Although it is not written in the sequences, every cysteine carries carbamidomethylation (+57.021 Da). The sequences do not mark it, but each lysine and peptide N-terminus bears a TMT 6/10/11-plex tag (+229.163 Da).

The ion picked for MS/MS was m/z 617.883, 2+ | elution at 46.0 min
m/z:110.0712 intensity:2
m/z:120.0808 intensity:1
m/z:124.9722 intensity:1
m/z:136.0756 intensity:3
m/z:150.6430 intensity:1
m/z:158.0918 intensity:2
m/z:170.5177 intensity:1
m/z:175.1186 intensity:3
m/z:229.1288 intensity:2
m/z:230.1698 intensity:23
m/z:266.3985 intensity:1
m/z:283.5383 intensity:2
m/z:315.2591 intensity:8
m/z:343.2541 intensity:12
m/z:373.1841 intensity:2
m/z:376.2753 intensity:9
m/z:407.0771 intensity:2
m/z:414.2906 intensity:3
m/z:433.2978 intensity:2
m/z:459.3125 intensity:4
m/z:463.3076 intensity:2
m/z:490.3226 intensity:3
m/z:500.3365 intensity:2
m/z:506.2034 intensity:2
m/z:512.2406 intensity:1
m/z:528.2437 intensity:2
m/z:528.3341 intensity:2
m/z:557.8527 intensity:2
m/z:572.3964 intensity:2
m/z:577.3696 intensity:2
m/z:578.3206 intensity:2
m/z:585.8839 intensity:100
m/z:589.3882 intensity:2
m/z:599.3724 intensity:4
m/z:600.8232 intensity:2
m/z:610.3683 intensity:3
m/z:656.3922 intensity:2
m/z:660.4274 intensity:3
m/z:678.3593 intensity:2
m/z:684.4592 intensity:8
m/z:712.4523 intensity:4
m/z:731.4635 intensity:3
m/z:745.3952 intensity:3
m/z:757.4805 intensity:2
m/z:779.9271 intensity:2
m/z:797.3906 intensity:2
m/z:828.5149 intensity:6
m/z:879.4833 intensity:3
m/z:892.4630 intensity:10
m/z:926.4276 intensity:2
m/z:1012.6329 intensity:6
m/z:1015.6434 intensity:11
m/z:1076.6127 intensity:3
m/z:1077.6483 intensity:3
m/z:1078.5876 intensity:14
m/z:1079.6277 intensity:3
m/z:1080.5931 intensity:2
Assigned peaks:
y1 +K 376.2753
b1 +I 343.2541
b2 +A 414.2906
b3 +N 528.3341
b4 +A 599.3724
b5 +I 712.4523
y2-64 459.3125
y3-64 572.3964
y5-64 757.4805
y6-64 828.5149
a1 315.2591
a3 500.3365
a5 684.4592
p-64^2 585.8839
cleaved tag 230.1698
Assignment: IANAIM[+15.9949]K (confidence 90%)
Elemental formula: C49[13C]8H101N11[15N]2O14S
Calculated mass: 1233.7521 Da
Share of listed intensity explained: 61%
Backbone bonds with an ion: 6 of 6
Source protein: Fumarate hydratase, mitochondrial (FH, A0ABI7WHS5)
Residues: 138-144
Taxon: Felis catus
Order not shown by the fragments: none

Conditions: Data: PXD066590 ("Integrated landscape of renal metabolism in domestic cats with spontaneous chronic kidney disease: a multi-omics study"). The specimen is from Felis catus. The study profiles metabolic reprogramming in the kidneys of domestic cats with spontaneous chronic kidney disease, comparing healthy controls, early-stage (IRIS 1/2) and late-stage (IRIS 3/4) CKD. Renal cortex and medulla proteomes were measured with TMT 6-plex multiplexing, with pooled reference channels in every set, alongside serum metabolomics and tissue RNA-seq. The sample: material: kidney medulla. Digestion was done with trypsin. Instrument = Orbitrap Fusion Lumos.